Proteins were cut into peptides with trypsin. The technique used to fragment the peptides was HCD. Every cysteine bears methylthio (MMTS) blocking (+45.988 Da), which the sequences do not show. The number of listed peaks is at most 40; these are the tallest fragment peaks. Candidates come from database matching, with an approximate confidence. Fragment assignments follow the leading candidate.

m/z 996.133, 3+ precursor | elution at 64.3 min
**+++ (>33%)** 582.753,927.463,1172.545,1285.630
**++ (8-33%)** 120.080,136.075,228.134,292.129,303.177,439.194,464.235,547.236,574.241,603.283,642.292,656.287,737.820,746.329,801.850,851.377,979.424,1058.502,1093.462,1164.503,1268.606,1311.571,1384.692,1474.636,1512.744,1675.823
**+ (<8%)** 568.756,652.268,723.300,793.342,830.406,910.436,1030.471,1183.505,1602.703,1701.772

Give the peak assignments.
y2 +QR at 303.177, y5 +NAD at 603.283, y7 +NL at 830.406, y8 +P at 927.463, y8^2 at 464.235, y9 +M at 1058.502, y10 +N at 1172.545, y11 +L at 1285.630, y12 +V at 1384.692, y13 +Q at 1512.744, y14 +Y at 1675.823, b6 at 652.268, b7 +A at 723.300, b9 +QQ at 979.424, b10 +N at 1093.462, b10^2 at 547.236, b11 +A at 1164.503, b11^2 at 582.753, b12 +F at 1311.571, b12^2 at 656.287, b13 +Y at 1474.636, b13^2 at 737.820, b14 +Q at 1602.703, b14^2 at 801.850, b15 +V at 1701.772, b18^2 +LNM at 1030.471, y8-NH3 at 910.436, y11-NH3 at 1268.606, b11-NH3^2 at 574.241, b14-NH3^2 at 793.342, int(QV) at 228.134, int(YQ) at 292.129, int(FYQ) at 439.194, F immonium at 120.080, Y immonium at 136.075

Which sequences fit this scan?
AAQHDEAQQNAFYQVLNMPNLNADQR
Chance of being right: 99%
Lower-ranked matches: none found

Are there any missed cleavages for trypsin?
No, none.